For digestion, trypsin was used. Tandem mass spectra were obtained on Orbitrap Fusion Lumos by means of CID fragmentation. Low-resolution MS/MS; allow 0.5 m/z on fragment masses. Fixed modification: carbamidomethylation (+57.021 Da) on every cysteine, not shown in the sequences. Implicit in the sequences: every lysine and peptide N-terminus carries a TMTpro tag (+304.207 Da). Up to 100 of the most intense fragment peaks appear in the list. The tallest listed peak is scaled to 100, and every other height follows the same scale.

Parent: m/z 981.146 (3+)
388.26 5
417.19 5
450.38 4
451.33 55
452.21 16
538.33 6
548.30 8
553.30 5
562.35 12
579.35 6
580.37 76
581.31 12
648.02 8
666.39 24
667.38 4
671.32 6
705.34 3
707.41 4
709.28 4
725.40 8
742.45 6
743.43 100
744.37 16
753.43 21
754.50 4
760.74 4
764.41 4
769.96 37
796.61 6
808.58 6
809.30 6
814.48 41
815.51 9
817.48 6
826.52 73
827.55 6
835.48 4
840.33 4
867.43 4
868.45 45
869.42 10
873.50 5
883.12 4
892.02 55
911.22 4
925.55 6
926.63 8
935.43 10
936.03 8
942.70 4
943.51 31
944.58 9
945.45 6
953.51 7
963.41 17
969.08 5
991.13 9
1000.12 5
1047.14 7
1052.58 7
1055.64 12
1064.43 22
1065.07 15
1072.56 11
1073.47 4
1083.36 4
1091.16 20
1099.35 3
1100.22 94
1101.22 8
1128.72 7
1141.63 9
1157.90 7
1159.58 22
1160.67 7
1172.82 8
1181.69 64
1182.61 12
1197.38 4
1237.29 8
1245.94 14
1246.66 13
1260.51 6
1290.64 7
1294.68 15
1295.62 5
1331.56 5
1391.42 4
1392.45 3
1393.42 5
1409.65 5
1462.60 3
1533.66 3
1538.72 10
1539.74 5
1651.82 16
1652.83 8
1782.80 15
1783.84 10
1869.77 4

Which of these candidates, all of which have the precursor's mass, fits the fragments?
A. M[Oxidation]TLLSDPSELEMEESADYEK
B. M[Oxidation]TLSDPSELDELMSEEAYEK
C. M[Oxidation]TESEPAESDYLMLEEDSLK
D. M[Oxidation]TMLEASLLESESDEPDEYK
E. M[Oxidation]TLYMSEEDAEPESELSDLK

B, that is, M[Oxidation]TLSDPSELDELMSEEAYEK. Matched fragment ions of the b and y series: 8 for A, 22 for B, 5 for C, 8 for D and 10 for E.

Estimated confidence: 99%
Assignments: 743.43 -> y3; 1100.22 -> b17++; 580.37 -> y2; 826.52 -> b12++; 1181.69 -> b18++; 892.02 -> b13++; 451.33 -> y1; 868.45 -> b5; 814.48 -> y4; 769.96 -> b11++; 943.51 -> y5; 666.39 -> b3; 1159.58 -> y7; 1064.43 -> b16++; 753.43 -> b4; 1091.16 -> b17-H2O++; 1651.82 -> b12; 744.37 -> y3 iso1; 1782.80 -> b13; 1294.68 -> b9; 1245.94 -> y19++ or b19++; 1055.64 -> b16-H2O++; 581.31 -> y2 iso1; 562.35 -> y2-H2O; 1072.56 -> y6; 1538.72 -> b11; 935.43 -> b14++; 1783.84 -> b13 iso1; 869.42 -> b5 iso1; 815.51 -> y4 iso1; 991.13 -> b15-H2O++; 944.58 -> y5 iso1; 1141.63 -> y7-H2O; 926.63 -> b14-H2O++; 725.40 -> y3-H2O or a4; 1652.83 -> b12 iso1; 1052.58 -> b7; 1160.67 -> y7 iso1; 1290.64 -> y8; 925.55 -> y5-H2O; 817.48 -> b12-H2O++; 1295.62 -> b9 iso1; 1409.65 -> b10; 1539.74 -> b11 iso1; 1000.12 -> b15++; 553.30 -> b2; 667.38 -> b3 iso1; 1073.47 -> y6 iso1; 754.50 -> b4 iso1; 1869.77 -> b14; 705.34 -> b10++